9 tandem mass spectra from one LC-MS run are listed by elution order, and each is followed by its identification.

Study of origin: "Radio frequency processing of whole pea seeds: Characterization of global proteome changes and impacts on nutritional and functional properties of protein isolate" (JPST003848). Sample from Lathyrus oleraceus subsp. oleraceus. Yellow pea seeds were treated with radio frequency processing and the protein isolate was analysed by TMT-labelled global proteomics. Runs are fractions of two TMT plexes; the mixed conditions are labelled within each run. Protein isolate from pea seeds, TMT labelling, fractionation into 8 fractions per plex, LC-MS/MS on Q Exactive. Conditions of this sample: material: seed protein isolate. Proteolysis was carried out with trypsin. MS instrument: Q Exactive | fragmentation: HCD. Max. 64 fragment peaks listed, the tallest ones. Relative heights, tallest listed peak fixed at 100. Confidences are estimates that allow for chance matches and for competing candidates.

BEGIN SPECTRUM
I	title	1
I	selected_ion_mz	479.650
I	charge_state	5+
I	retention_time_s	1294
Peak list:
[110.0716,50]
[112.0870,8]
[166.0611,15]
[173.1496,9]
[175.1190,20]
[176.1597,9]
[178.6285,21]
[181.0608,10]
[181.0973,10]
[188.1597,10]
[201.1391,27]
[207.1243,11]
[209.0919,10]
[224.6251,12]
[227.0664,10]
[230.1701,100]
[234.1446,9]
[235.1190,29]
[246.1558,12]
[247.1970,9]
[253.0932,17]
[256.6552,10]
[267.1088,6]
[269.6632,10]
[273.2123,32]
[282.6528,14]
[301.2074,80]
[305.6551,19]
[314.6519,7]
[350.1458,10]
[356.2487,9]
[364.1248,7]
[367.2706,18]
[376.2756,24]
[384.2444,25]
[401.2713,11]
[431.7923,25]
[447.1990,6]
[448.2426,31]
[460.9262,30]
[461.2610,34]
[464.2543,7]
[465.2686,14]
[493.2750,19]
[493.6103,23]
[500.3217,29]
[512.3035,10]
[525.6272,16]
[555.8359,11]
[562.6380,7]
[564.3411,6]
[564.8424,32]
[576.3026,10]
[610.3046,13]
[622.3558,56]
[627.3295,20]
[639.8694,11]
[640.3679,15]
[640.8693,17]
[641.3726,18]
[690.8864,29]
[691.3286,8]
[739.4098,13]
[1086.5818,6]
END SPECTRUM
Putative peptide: [+229.1629]-AM[+15.9949]QDEPPHDEHEK[+229.1629]K[+229.1629] - very likely
Protein: Low-temperature-induced 65 kDa protein (KIW84_012911, A0A9D5BIT4)
Protein's organism: Pisum sativum
Peak assignments: tag ion at 230.1701, b1 at 301.2074, y6++ at 622.3558, immonium H at 110.0716, y7+++ iso1 at 461.2610, a1 at 273.2123, y5++ at 564.8424, b2 at 448.2426, y7+++ at 460.9262, y7++ at 690.8864, PH internal at 235.1190, y4++ at 500.3217, y3++ at 431.7923, b2-CH4SO at 384.2444, y1 at 376.2756, y8+++ iso1 at 493.6103, b4-CH4SO at 627.3295, y8+++ at 493.2750, y2++ at 367.2706, HD internal at 253.0932, y9+++ at 525.6272, y8++ at 739.4098, y5-H2O++ at 555.8359, PH-CO internal at 207.1243, b3 at 576.3026, PHD internal at 350.1458, b3-CH4SO at 512.3035, b4 at 691.3286, EH internal at 267.1088, PPHD internal at 447.1990

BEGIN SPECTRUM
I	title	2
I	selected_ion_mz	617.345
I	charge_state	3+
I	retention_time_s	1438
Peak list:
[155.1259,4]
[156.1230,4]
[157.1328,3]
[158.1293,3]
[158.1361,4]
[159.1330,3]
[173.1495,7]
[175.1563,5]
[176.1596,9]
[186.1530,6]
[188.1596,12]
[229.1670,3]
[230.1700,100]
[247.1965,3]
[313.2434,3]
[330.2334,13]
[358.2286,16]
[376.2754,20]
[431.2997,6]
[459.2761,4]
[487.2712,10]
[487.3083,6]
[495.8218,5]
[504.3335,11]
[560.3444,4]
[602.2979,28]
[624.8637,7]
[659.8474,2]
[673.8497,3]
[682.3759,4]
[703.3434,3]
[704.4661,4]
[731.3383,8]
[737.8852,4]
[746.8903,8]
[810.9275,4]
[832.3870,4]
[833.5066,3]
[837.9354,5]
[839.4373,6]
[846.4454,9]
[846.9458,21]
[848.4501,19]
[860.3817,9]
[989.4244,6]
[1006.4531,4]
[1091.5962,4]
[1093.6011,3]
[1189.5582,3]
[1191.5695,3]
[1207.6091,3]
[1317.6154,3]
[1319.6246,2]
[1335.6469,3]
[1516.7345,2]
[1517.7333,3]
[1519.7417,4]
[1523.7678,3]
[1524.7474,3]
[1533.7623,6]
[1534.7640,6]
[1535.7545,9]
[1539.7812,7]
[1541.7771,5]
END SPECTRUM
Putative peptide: [+229.1629]-QEDEEEK[+229.1629]QK[+229.1629] - near certain
Peak assignments: tag ion at 230.1700, b3 at 602.2979, y1 at 376.2754, b1 at 358.2286, a1 at 330.2334, y2 at 504.3335, b2 at 487.2712, b5 at 860.3817, b4 at 731.3383, y6++ at 624.8637, b6 at 989.4244, y2-NH3 at 487.3083, y3++ at 431.2997, y4++ at 495.8218, a2 at 459.2761, y7++ at 682.3759, y5++ at 560.3444, a5 at 832.3870, a4 at 703.3434, b7++ at 673.8497

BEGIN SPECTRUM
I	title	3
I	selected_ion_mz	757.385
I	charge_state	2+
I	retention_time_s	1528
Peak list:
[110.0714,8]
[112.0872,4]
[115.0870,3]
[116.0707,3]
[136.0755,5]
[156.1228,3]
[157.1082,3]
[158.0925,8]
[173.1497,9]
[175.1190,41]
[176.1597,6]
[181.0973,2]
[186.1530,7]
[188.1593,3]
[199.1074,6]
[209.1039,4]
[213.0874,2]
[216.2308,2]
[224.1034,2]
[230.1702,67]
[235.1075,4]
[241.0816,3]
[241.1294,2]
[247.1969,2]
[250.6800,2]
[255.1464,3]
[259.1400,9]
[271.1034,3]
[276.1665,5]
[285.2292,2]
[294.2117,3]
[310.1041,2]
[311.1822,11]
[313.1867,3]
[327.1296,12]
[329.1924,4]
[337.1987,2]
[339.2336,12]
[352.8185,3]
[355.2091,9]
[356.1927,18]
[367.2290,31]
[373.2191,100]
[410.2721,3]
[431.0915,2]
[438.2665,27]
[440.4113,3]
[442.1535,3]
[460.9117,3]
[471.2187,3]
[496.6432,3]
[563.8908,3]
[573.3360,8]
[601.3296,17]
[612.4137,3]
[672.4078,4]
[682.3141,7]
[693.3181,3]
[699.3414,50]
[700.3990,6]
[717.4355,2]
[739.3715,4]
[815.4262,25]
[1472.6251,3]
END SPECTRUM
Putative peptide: [+229.1629]-HAYVDPNDPTR - near certain
Protein: Uncharacterized protein (KIW84_043309, A0A9D4XH58)
Protein's organism: Pisum sativum
Peak assignments: y3 at 373.2191, tag ion at 230.1702, y6 at 699.3414, y1 at 175.1190, b1 at 367.2290, b2 at 438.2665, b5 at 815.4262, y3-NH3 at 356.1927, b3 at 601.3296, a1 at 339.2336, DPN internal at 327.1296, y2-NH3 at 259.1400, y3-H2O at 355.2091, a3 at 573.3360, immonium H at 110.0714, y1-NH3 at 158.0925, y6-NH3 at 682.3141, PT internal at 199.1074, b4 at 700.3990, y2 at 276.1665, immonium Y at 136.0755, immonium R-NH3 at 112.0872, AY internal at 235.1075, a4 at 672.4078, a2 at 410.2721, y4-NH3 at 471.2187, y1-H2O at 157.1082, DPND internal at 442.1535, PT-H2O internal at 181.0973, DP internal at 213.0874

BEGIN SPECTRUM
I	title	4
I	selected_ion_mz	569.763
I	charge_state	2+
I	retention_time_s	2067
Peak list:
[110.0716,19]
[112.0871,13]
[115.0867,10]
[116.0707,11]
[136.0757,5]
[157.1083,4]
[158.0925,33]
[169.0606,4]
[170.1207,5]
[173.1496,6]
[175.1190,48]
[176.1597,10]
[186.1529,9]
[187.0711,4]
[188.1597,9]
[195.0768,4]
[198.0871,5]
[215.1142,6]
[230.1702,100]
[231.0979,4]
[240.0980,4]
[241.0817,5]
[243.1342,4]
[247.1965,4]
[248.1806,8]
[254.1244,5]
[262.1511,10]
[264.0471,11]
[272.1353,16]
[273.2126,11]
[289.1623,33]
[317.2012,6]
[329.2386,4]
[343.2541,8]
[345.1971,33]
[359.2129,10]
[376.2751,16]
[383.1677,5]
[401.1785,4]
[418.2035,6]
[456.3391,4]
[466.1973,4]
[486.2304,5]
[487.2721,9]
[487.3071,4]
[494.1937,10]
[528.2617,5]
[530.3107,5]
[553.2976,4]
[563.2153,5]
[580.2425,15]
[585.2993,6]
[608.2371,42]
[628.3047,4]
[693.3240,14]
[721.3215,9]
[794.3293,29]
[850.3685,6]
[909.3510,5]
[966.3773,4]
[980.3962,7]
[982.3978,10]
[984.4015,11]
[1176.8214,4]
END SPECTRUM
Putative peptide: [+229.1629]-DC[+45.9877]NIEGGR - very likely
Protein: Uncharacterized protein (KIW84_043047, A0A9D4XEL4)
Protein's organism: Pisum sativum
Peak assignments: tag ion at 230.1702, y1 at 175.1190, b3 at 608.2371, y3 at 289.1623, y1-NH3 at 158.0925, b1 at 345.1971, y7 at 794.3293, y3-NH3 at 272.1353, a3 at 580.2425, a4 at 693.3240, immonium R-NH3 at 112.0871, C[+45.9877]N internal at 264.0471, b2 at 494.1937, b4 at 721.3215, y2-NH3 at 215.1142, y4 at 418.2035, b5 at 850.3685, a1 at 317.2012, y6-NH3 at 628.3047, a2 at 466.1973, IE internal at 243.1342, y1-H2O at 157.1083, EG internal at 187.0711, y4-NH3 at 401.1785, EG-H2O internal at 169.0606

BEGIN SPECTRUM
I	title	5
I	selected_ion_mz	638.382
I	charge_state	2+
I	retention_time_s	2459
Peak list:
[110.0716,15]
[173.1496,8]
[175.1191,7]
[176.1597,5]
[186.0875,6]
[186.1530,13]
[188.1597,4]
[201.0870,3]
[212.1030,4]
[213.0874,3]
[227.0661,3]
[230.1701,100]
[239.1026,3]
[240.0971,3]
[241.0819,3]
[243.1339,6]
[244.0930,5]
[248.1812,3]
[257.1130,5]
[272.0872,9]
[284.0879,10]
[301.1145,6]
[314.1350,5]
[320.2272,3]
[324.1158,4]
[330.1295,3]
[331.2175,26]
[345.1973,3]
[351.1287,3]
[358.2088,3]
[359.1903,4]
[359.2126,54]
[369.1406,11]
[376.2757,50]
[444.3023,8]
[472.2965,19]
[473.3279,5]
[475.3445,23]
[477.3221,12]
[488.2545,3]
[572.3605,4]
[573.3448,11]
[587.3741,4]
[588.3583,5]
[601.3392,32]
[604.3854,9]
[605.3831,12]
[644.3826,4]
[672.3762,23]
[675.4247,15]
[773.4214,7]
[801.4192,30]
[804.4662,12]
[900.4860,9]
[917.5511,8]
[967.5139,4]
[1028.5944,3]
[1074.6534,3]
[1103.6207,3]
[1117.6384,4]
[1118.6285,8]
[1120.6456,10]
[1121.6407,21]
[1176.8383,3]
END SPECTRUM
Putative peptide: [+229.1629]-ELEAEVK[+229.1629] - near certain
Protein: Uncharacterized protein (KIW84_074098, A0A9D4VSV0)
Protein's organism: Pisum sativum
Peak assignments: tag ion at 230.1701, b1 at 359.2126, y1 at 376.2757, b3 at 601.3392, b5 at 801.4192, a1 at 331.2175, y2 at 475.3445, b4 at 672.3762, b2 at 472.2965, y4 at 675.4247, y5 at 804.4662, a3 at 573.3448, b6 at 900.4860, y3 at 604.3854, a2 at 444.3023, y6 at 917.5511, a5 at 773.4214, LE internal at 243.1339, a4 at 644.3826, EA internal at 201.0870, EAE internal at 330.1295

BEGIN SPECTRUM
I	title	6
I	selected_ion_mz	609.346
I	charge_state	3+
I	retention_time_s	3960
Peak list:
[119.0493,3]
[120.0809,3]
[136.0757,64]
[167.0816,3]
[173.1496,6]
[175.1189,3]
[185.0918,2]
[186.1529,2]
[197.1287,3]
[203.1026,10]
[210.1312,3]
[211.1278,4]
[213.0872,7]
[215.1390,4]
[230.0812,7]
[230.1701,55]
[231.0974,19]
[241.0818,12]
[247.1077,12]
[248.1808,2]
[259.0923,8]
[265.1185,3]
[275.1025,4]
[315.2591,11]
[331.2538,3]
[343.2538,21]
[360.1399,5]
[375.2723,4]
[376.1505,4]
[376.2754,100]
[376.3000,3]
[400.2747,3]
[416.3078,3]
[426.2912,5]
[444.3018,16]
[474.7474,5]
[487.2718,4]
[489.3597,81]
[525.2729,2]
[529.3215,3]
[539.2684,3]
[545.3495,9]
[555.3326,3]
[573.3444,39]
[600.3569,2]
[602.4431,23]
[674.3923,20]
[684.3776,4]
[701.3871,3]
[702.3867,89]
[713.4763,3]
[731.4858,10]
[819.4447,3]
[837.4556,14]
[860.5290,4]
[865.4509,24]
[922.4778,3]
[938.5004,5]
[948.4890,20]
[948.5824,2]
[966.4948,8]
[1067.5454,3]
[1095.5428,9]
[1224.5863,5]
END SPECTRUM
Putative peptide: [+229.1629]-LTEEYTEELLK[+229.1629] - near certain
Protein: CBM20 domain-containing protein (KIW84_066600, A0A9D4WIK2)
Protein's organism: Pisum sativum
Peak assignments: y1 at 376.2754, b4 at 702.3867, y2 at 489.3597, immonium Y at 136.0757, tag ion at 230.1701, b3 at 573.3444, b5 at 865.4509, y3 at 602.4431, b1 at 343.2538, a4 at 674.3923, b6-H2O at 948.4890, TE internal at 231.0974, b2 at 444.3018, a5 at 837.4556, EE-H2O internal at 241.0818, YT-H2O internal at 247.1077, a1 at 315.2591, y4 at 731.4858, TE-CO internal at 203.1026, b7 at 1095.5428, a3 at 545.3495, b6 at 966.4948, EE internal at 259.0923, TE-H2O internal at 213.0872, TEE internal at 360.1399, b8 at 1224.5863, a6 at 938.5004, b2-H2O at 426.2912, b4-H2O at 684.3776, y5 at 860.5290, a7 at 1067.5454, b3-H2O at 555.3326, YT internal at 265.1185, y4-H2O at 713.4763, a2 at 416.3078

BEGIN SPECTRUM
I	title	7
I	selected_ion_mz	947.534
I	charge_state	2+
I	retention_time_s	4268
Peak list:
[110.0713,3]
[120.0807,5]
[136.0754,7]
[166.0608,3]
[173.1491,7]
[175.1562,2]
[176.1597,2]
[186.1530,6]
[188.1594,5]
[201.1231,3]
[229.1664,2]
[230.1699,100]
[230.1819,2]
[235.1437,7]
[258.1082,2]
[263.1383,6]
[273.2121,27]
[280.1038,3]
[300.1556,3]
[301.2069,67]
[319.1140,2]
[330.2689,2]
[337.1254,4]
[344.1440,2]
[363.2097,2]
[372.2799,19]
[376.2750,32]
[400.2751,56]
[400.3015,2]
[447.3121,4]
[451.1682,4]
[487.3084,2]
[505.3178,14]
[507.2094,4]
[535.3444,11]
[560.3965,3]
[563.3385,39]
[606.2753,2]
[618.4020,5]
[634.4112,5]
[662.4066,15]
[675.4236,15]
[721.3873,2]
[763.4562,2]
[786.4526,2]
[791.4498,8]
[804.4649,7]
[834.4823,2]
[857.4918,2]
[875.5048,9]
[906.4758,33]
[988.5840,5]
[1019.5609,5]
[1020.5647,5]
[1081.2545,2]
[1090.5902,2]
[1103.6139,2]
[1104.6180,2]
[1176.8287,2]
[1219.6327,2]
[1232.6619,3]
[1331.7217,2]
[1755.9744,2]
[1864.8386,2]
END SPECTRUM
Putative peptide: [+229.1629]-AVYVEDIAEGLEK[+229.1629] - near certain
Protein: Enoyl reductase (ER) domain-containing protein (KIW84_046206, A0A9D4XLA9)
Protein's organism: Pisum sativum
Peak assignments: tag ion at 230.1699, b1 at 301.2069, b2 at 400.2751, b3 at 563.3385, b6 at 906.4758, y1 at 376.2750, a1 at 273.2121, a2 at 372.2799, y4 at 675.4236, b4 at 662.4066, y2 at 505.3178, a3 at 535.3444, y6 at 875.5048, b5 at 791.4498, immonium Y at 136.0754, y5 at 804.4649, VY-CO internal at 235.1437, VY internal at 263.1383, y7 at 988.5840, b7 iso1 at 1020.5647, a4 at 634.4112, y3 at 618.4020, b7 at 1019.5609, YVED internal at 507.2094, y9 at 1232.6619, DIA internal at 300.1556, AEG internal at 258.1082, a5 at 763.4562, y8 iso1 at 1104.6180, b8 at 1090.5902, y8 at 1103.6139, VED internal at 344.1440, y5-H2O at 786.4526, y10 at 1331.7217, b9 at 1219.6327, y2-H2O at 487.3084, y6-H2O at 857.4918

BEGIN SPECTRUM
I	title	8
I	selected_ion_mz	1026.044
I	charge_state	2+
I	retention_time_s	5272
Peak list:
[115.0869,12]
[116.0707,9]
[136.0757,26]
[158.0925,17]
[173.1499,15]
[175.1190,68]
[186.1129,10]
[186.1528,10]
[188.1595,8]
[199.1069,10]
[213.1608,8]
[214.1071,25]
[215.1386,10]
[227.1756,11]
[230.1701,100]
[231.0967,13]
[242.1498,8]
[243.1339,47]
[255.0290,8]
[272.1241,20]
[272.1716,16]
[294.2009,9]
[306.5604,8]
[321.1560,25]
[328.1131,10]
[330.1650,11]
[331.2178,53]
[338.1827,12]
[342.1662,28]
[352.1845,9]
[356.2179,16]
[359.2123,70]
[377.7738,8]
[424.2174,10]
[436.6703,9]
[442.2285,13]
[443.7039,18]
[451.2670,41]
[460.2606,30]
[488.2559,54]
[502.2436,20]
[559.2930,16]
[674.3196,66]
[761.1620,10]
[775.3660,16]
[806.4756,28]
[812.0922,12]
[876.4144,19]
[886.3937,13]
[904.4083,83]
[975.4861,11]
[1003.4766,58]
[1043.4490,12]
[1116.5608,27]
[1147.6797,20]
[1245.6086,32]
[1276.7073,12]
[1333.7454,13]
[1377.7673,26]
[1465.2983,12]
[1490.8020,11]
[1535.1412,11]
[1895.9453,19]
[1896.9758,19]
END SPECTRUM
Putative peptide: [+229.1629]-EEADTEVLEILELYR - near certain
Protein: proline--tRNA ligase (KIW84_030807, A0A9D4XU55)
Protein's organism: Pisum sativum
Peak assignments: tag ion at 230.1701, b6 at 904.4083, b1 at 359.2123, y1 at 175.1190, b4 at 674.3196, b7 at 1003.4766, b2 at 488.2559, a1 at 331.2178, LE internal at 243.1339, y3 at 451.2670, b9 at 1245.6086, a2 at 460.2606, y6 at 806.4756, b8 at 1116.5608, y11 at 1377.7673, immonium Y at 136.0757, y2-NH3 at 321.1560, y9 at 1147.6797, a6 at 876.4144, y1-NH3 at 158.0925, b5 at 775.3660, b3 at 559.2930, LEI internal at 356.2179, b6-H2O at 886.3937, TE internal at 231.0967, y2 at 338.1827, y10 at 1276.7073, IL internal at 227.1756, a7 at 975.4861, TEV internal at 330.1650, LE-CO internal at 215.1386, VL internal at 213.1608

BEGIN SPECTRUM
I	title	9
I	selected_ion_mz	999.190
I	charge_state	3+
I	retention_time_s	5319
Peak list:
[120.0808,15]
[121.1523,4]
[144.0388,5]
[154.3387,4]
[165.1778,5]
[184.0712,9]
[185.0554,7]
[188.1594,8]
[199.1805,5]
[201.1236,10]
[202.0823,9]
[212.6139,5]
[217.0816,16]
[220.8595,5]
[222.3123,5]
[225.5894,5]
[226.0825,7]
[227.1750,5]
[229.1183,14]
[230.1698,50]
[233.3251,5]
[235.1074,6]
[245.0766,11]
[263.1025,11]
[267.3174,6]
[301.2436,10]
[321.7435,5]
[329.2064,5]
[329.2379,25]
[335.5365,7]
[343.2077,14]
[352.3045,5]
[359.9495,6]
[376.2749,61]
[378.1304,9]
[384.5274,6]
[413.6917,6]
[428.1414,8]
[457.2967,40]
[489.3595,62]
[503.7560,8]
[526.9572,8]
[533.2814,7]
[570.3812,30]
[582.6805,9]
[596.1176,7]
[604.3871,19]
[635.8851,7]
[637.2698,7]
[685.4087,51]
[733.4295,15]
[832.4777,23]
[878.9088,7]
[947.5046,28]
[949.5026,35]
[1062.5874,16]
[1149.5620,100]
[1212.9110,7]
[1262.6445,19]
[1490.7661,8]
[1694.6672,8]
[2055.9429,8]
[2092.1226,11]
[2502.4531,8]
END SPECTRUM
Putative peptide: [+229.1629]-VQIDFDSDLIDENSLLSEEDLK[+229.1629] - near certain
Protein: Anamorsin homolog (KIW84_073998, A0A9D4ZWA8)
Protein's organism: Pisum sativum
Peak assignments: b8 at 1149.5620, y2 at 489.3595, y1 at 376.2749, b4 at 685.4087, tag ion at 230.1698, b2 at 457.2967, y6 at 949.5026, b3 at 570.3812, b6 at 947.5046, b1 at 329.2379, b5 at 832.4777, b9 at 1262.6445, y3 at 604.3871, y7 at 1062.5874, SE internal at 217.0816, immonium F at 120.0808, y4 at 733.4295, ID internal at 229.1183, DF internal at 263.1025, DE internal at 245.0766, a1 at 301.2436, SL internal at 201.1236, NS-H2O internal at 184.0712, NS internal at 202.0823, DFD internal at 378.1304, b11 at 1490.7661, DF-CO internal at 235.1074, LI internal at 227.1750, LI-CO internal at 199.1805